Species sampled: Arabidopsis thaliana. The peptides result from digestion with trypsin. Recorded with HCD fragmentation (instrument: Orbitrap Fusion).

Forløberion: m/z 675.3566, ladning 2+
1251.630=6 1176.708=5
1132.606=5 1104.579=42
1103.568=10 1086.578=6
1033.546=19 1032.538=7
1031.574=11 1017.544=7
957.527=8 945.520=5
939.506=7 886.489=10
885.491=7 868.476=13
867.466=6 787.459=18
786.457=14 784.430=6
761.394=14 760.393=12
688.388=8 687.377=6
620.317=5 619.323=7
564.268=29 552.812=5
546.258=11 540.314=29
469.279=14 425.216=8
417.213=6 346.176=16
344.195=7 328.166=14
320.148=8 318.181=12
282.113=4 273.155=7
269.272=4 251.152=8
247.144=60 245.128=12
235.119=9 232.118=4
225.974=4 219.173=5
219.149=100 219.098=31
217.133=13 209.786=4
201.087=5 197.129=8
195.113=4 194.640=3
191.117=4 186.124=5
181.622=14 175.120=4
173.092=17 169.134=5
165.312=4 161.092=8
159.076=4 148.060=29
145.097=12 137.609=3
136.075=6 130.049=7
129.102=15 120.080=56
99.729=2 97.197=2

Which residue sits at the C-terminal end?
Glutamate, written E.

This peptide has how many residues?
The peptide has 13 residues.

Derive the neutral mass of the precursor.
By the relation M = (m/z − 1.00728) × 2, M is 1348.699 Da.

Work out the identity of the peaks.
120.080,immonium F
130.049,y1-H2O
145.097,internal-TA-CO
148.060,y1
159.076,internal-AS
169.134,internal-PV-CO
173.092,internal-TA
186.124,internal-GK
197.129,internal-PV
201.087,y2-H2O
217.133,internal-PF-CO
219.098,y2
219.149,a2
245.128,internal-PF
247.144,b2
273.155,internal-SGK
318.181,b3
320.148,y3
328.166,internal-PFT-H2O
344.195,b7++
346.176,internal-PFT
417.213,internal-PFTA
546.258,y5-H2O
564.268,y5
687.377,b7
760.393,y7
786.457,b8
945.520,y9
1032.538,y10
1103.568,y11

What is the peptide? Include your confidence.
VFASGKPVPFTAE (99%)